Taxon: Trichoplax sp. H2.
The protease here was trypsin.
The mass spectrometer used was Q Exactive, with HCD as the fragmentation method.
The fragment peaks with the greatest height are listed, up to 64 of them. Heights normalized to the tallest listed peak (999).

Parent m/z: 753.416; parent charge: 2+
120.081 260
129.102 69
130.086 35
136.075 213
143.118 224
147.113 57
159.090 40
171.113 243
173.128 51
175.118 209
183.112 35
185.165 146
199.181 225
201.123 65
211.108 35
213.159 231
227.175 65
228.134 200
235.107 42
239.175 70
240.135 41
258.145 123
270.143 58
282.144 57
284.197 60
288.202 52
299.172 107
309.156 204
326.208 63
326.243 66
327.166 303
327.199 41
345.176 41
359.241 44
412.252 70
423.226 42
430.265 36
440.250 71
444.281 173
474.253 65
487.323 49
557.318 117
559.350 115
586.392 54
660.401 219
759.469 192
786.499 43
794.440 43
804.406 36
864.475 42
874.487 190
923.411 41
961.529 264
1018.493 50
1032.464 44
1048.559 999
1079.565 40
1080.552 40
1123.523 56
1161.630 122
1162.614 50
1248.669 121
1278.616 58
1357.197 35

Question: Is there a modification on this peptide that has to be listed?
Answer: No, nothing to report.

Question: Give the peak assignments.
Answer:
| m/z | ion |
|---|---|
| 175.118 | y1 |
| 288.202 | y2 |
| 359.241 | y3 |
| 559.350 | y5 |
| 660.401 | y6 |
| 759.469 | y7 |
| 874.487 | y8 |
| 961.529 | y9 |
| 1048.559 | y10 |
| 1161.630 | y11 |
| 1248.669 | y12 |
| 171.113 | b2 |
| 258.145 | b3 |
| 345.176 | b4 |
| 240.135 | b3-18 |
| 327.166 | b4-18 |
| 440.250 | b5-18 |
| 143.118 | a2 |
| 173.128 | LS-28 internal |
| 183.112 | LS-18 internal |
| 201.123 | LS internal |

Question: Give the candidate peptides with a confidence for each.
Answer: GLSSISSDVTSLALR, confident

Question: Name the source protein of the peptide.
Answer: Acetyltransferase component of pyruvate dehydrogenase complex (TRIADDRAFT_50632, B3S488, Trichoplax adhaerens), residues 293 to 307.

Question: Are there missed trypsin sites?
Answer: Missed cleavages: none.

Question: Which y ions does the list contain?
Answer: y1, y2, y3, y5, y6, y7, y8, y9, y10, y11 and y12.